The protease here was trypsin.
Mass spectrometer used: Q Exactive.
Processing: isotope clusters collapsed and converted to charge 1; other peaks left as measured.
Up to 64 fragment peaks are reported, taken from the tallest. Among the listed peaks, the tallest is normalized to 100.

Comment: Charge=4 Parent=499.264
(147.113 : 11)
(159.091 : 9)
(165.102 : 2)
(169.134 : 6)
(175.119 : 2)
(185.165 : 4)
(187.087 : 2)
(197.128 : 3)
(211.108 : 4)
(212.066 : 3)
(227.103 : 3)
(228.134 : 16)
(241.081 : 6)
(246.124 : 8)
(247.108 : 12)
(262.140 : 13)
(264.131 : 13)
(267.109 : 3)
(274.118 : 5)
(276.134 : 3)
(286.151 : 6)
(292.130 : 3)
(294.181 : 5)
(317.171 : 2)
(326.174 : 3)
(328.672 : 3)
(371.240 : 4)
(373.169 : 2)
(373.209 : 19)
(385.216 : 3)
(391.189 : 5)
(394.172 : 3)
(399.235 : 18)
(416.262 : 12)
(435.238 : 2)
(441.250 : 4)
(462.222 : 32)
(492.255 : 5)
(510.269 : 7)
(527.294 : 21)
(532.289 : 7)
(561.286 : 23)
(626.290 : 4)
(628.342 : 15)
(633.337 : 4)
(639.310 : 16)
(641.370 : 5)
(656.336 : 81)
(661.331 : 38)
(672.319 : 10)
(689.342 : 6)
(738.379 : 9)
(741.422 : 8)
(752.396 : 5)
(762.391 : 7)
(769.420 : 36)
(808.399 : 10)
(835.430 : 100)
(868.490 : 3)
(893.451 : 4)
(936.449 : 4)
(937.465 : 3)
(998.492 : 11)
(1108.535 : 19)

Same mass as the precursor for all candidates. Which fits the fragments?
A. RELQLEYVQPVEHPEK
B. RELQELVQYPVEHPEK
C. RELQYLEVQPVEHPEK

B (RELQELVQYPVEHPEK). Per candidate, the matched b and y ions number 11 for A, 15 for B and 9 for C.

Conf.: 99%
Identified fragments:
y7: 835.430
b5: 656.336
b6: 769.420
b4: 527.294
y3: 373.209
y9-H2O: 1108.535
b3: 399.235
y5: 639.310
VQ internal: 228.134
a5: 628.342
y1: 147.113
y8: 998.492
y6: 738.379
a6: 741.422
y4: 510.269
b2: 286.151
PV-CO internal: 169.134
b6-NH3: 752.396
y4-H2O: 492.255
a3: 371.240
PV internal: 197.128
b7: 868.490
b5^2: 328.672
PVE internal: 326.174
EH internal: 267.109
PE internal: 227.103
QY internal: 292.130
b6^2: 385.216